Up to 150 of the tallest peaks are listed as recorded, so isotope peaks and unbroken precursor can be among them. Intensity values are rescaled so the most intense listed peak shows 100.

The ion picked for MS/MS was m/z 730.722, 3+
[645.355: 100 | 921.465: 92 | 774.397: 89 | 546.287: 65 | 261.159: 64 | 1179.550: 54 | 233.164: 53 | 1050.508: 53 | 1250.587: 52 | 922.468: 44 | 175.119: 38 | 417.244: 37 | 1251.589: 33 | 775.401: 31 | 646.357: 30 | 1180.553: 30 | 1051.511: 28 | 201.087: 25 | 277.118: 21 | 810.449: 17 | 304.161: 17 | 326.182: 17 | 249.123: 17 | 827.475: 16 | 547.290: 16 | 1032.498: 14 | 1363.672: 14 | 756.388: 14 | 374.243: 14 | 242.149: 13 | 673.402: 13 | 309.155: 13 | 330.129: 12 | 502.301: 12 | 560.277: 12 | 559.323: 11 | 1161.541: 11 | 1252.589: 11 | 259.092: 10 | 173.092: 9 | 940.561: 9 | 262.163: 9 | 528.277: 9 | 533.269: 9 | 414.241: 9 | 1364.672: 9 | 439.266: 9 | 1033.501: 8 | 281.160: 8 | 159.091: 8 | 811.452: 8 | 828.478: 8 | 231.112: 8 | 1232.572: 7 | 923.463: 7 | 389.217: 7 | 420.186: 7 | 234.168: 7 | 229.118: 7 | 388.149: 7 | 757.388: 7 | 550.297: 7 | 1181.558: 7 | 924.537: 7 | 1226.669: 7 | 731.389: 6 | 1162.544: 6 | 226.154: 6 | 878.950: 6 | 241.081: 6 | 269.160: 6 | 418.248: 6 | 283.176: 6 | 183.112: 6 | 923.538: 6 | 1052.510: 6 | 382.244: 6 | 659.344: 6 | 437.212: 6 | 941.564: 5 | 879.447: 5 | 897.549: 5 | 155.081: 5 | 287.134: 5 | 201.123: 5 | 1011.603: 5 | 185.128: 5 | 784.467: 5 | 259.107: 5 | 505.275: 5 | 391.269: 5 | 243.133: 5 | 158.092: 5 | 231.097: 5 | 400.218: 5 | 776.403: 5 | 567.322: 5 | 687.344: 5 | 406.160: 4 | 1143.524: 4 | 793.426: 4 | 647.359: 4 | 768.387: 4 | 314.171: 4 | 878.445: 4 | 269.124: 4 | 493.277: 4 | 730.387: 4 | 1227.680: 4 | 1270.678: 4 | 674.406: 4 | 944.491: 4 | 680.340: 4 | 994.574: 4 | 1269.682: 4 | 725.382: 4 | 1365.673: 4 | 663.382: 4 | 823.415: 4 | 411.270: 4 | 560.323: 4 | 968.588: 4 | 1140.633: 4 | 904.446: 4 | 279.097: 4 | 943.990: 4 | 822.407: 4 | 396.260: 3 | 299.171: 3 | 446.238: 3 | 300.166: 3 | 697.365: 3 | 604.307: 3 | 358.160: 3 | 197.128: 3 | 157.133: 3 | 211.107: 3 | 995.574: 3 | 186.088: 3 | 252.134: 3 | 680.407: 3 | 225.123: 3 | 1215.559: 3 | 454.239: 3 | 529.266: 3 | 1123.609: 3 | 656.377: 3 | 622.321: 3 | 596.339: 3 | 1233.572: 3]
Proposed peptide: LFLQGPK[+43.0058]IAEEFEVELER
Confidence in the match: 90%
Calculated mass: 2189.1368 Da
Share of listed intensity explained: 86%
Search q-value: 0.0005
Protein: Pyruvate carboxylase, mitochondrial (PC, P11498)
Peaks accounted for: 155.08 is internal-GP, 157.13 is internal-IA-CO, 158.09 is y1-NH3+, 173.09 is internal-AE-CO, 175.12 is y1+, 185.13 is internal-IA, 186.09 is internal-QG, 201.09 is internal-AE, 201.12 is internal-EV-CO, 211.11 is internal-EV-H2O, 225.12 is internal-EL-H2O, 229.12 is internal-EV, 231.10 is internal-EE-CO, 233.16 is a2+, 234.17 is a2+ isotope, 241.08 is internal-EE-H2O, 242.15 is internal-LQ, 243.13 is internal-EL, 249.12 is internal-EF-CO, 259.09 is internal-EE, 259.11 is internal-EF-H2O, 261.16 is b2+, 262.16 is b2+ isotope, 269.16 is internal-PK[+43.0058], 277.12 is internal-EF, 287.13 is y2-NH3+, 299.17 is internal-LQG, 304.16 is y2+, 314.17 is internal-IAE, 326.18 is internal-GPK[+43.0058], 330.13 is internal-AEE, 358.16 is internal-EVE, 374.24 is b3+, 382.24 is internal-PK[+43.0058]I, 388.15 is internal-EEF-H2O, 389.22 is internal-FLQ, 400.22 is y3-NH3+, 406.16 is internal-EEF, 414.24 is b7++, 417.24 is y3+, 418.25 is y3+ isotope, 439.27 is internal-GPK[+43.0058]I, 446.24 is internal-FLQG, 454.24 is internal-QGPK[+43.0058], 502.30 is b4+, 528.28 is y4-H2O+, 529.27 is y4-NH3+, 546.29 is y4+, 547.29 is y4+ isotope, 559.32 is b5+, 560.32 is b5+ isotope, 645.36 is y5+, 646.36 is y5+ isotope, 647.36 is y5+ 2nd isotope, 656.38 is b6+, 756.39 is y6-H2O+, 757.39 is y6-H2O+ isotope, 774.40 is y6+, 775.40 is y6+ isotope, 776.40 is y6+ 2nd isotope, 810.45 is b7-NH3+, 811.45 is b7-NH3+ isotope, 827.48 is b7+, 828.48 is b7+ isotope, 878.45 is b15-H2O++, 878.95 is b15-H2O++ isotope, 879.45 is b15-H2O++ 2nd isotope, 904.45 is y7-NH3+, 921.47 is y7+, 922.47 is y7+ isotope, 923.46 is y7+ 2nd isotope, 923.54 is b8-NH3+, 924.54 is b8-NH3+ isotope, 940.56 is b8+, 941.56 is b8+ isotope, 943.99 is b16++, 944.49 is b16++ isotope, 994.57 is b9-NH3+, 995.57 is b9-NH3+ isotope, 1011.60 is b9+, 1032.50 is y8-H2O+, 1033.50 is y8-H2O+ isotope, 1050.51 is y8+, 1051.51 is y8+ isotope, 1052.51 is y8+ 2nd isotope, 1123.61 is b10-NH3+, 1140.63 is b10+, 1161.54 is y9-H2O+, 1162.54 is y9-H2O+ isotope, 1179.55 is y9+, 1180.55 is y9+ isotope, 1181.56 is y9+ 2nd isotope, 1232.57 is y10-H2O+, 1233.57 is y10-H2O+ isotope, 1250.59 is y10+, 1251.59 is y10+ isotope, 1252.59 is y10+ 2nd isotope, 1269.68 is b11+, 1270.68 is b11+ isotope, 1363.67 is y11+, 1364.67 is y11+ isotope, 1365.67 is y11+ 2nd isotope

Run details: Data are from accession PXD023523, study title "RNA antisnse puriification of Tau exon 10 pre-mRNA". Sample source (organism): Homo sapiens. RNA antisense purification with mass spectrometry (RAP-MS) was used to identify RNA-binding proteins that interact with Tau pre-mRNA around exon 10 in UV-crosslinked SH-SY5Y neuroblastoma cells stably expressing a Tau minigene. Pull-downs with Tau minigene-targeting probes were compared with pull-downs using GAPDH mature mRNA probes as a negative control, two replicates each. Sample conditions: strain: SH-SY5Y; material: cells; genotype: stably expressing Tau minigene; treatment: GAPDH mRNA probe pull-down (control); extract: RNA antisense purification after UV crosslinking. For digestion, trypsin was used. Fragment spectra were generated by HCD and measured on Q Exactive HF.